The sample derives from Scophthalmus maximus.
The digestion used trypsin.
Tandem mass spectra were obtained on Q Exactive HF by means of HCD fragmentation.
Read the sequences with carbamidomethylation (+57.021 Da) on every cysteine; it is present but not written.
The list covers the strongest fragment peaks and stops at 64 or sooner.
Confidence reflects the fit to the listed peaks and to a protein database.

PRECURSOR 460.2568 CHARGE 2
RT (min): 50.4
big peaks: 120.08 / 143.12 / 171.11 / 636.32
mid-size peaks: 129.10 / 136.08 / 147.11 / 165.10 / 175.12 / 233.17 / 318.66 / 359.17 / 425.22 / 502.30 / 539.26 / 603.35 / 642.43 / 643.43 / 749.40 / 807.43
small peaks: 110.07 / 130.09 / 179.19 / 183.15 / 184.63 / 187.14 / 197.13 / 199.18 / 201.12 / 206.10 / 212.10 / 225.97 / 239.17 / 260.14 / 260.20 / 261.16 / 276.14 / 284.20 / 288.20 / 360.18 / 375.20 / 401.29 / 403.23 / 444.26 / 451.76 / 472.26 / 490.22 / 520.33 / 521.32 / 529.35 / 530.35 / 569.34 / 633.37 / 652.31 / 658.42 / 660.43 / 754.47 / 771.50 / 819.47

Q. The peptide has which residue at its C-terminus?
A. K (lysine).

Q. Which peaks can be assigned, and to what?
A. {"147.11": "y1", "425.22": "y3", "539.26": "y4", "636.32": "y5", "318.66": "y5^2+", "749.40": "y6", "375.20": "y6^2+", "171.11": "b2", "284.20": "b3", "129.10": "y1-H2O", "130.09": "y1-NH3", "260.14": "y2-H2O", "143.12": "a2", "212.10": "internal PN", "359.17": "internal PNF", "472.26": "internal LPNF", "120.08": "imm F"}

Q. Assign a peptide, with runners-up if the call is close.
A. GILPNFMK
Chance of being right: 95%
Runners-up: -

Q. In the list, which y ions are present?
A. y1, y3, y4, y5 and y6.

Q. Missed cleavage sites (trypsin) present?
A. None present.

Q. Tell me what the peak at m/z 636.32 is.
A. The peak at m/z 636.32 is y5: the last 5 residues (PNFMK), charge 1+.